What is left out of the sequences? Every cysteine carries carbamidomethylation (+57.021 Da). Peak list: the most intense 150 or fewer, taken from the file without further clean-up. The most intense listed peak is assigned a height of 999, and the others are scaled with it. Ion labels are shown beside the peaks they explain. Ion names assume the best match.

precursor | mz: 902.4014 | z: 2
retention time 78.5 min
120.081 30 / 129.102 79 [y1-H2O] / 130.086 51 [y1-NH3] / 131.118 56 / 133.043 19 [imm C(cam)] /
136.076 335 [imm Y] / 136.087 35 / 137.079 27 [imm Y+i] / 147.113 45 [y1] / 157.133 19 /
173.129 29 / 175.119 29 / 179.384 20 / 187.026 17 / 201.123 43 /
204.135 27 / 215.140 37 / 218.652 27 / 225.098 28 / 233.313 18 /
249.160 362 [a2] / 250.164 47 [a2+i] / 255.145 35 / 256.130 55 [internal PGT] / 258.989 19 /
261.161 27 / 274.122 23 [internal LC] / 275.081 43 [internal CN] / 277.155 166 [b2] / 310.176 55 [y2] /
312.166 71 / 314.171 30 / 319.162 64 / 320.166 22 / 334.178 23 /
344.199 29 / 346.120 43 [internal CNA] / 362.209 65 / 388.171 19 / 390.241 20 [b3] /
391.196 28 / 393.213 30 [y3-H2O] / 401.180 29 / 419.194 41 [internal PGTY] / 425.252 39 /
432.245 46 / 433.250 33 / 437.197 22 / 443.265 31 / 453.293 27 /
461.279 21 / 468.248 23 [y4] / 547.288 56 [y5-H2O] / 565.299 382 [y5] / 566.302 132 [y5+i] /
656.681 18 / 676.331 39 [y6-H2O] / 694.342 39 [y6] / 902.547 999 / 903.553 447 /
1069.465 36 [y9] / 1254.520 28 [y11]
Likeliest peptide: YILCNADEMEPGTYK
Match confidence: almost certain
Modified residues: only the fixed ones; Elemental formula: C78H118N18O27S2; Calculated mass: 1802.7855 Da; Precursor error: +1.5 ppm; Intensity explained: 46%; Protein: NADH-quinone oxidoreductase subunit F (nuoF, B4EZC6); Protein positions: 92-106; Taxon: Proteus mirabilis; Neutral mass: 1802.788 Da; Residues the ladder does not order: Y1-I2, N5-A6, D7-M9, G12-T13

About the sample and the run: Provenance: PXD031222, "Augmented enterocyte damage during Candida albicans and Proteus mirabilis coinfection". Species listed for the study: Candida albicans and Proteus mirabilis HI4320. Sample conditions: strain: HI4320; medium: KBM cell culture medium; treatment: none (unconditioned medium); time: 5 h. Digestion of the proteins employed trypsin. MS instrument: Q Exactive HF.